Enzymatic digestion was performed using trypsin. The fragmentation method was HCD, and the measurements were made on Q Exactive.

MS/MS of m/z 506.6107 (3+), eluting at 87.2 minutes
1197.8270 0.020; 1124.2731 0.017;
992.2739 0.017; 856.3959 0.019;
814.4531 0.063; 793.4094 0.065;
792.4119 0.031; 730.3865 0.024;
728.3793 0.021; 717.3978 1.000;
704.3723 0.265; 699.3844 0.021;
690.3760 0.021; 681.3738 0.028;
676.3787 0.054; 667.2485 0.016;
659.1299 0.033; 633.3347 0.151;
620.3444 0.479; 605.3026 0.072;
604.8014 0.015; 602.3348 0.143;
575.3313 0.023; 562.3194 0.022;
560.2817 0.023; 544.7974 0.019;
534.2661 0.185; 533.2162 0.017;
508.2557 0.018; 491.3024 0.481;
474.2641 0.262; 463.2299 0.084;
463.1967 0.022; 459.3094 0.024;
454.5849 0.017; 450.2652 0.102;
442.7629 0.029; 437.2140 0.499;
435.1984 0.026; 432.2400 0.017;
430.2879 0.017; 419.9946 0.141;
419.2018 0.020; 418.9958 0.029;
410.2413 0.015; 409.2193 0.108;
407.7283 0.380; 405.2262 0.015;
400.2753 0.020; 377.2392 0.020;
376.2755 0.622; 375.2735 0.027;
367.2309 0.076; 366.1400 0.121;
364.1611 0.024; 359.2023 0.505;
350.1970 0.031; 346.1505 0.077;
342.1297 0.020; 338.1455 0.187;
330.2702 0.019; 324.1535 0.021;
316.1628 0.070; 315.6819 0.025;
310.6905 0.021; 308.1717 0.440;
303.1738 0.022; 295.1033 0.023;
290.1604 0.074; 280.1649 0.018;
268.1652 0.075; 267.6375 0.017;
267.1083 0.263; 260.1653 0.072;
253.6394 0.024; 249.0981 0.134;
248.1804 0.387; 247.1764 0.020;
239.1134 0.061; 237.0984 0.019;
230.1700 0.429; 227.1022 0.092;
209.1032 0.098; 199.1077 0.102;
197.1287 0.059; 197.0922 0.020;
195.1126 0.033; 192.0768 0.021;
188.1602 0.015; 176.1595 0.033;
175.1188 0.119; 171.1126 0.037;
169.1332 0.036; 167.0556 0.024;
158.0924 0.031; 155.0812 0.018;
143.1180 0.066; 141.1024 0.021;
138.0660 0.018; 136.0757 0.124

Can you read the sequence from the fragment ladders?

At charge 3+, a precursor m/z of 506.6107 gives a neutral mass of 1516.810 Da.

y ions in order from the C-terminus, measured from water plus a proton (19.018):
y1 376.2755: +357.2577 = K(+229.16)
y2 491.3024: +115.0269 = D
y3 620.3444: +129.0420 = E
y4 717.3978: +97.0534 = P
y5 814.4531: +97.0553 = P
Last y ion to MH+: 703.36 = a gap, not read here

b ladder from the N-terminus, baseline proton = 1.007:
b2 171.1126: +170.1053 = a gap, perhaps A + V, or G + L/I
b3 308.1717: +137.0591 = H
b4 437.2140: +129.0423 = E
b5 534.2661: +97.0521 = P
b6 633.3347: +99.0686 = V
b7 704.3723: +71.0376 = A

That gives [170.1053]HEPVAPPEDK[TMT6plex]; these steps do not settle the rest.

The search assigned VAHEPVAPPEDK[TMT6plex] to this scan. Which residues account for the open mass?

170.1053: VA, 170.106 by calculation
Total: 1516.809 Da calculated, 1516.810 Da from the precursor.

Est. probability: 0.99
What each peak is: a2 143.1180, PV-CO internal 169.1332, b2 171.1126, PP internal 195.1126, PV internal 197.1287, EP-CO internal 199.1077, AH internal 209.1032, EP internal 227.1022, cleaved tag 230.1700, HE-CO internal 239.1134, HE-H2O internal 249.0981, HE internal 267.1083, b5²⁺ 267.6375, PVA internal 268.1652, b3-H2O 290.1604, b3 308.1717, PPE internal 324.1535, AHE internal 338.1455, PED internal 342.1297, HEP-H2O internal 346.1505, y4-H2O²⁺ 350.1970, y4²⁺ 359.2023, HEP internal 364.1611, y1 376.2755, y5²⁺ 407.7283, a4 409.2193, b4-H2O 419.2018, AHEP internal 435.1984, b4 437.2140, HEPV internal 463.2299, y2 491.3024, b5 534.2661, y3-H2O 602.3348, y3 620.3444, b6 633.3347, a7 676.3787, y4-H2O 699.3844, b7 704.3723, y4 717.3978, y5 814.4531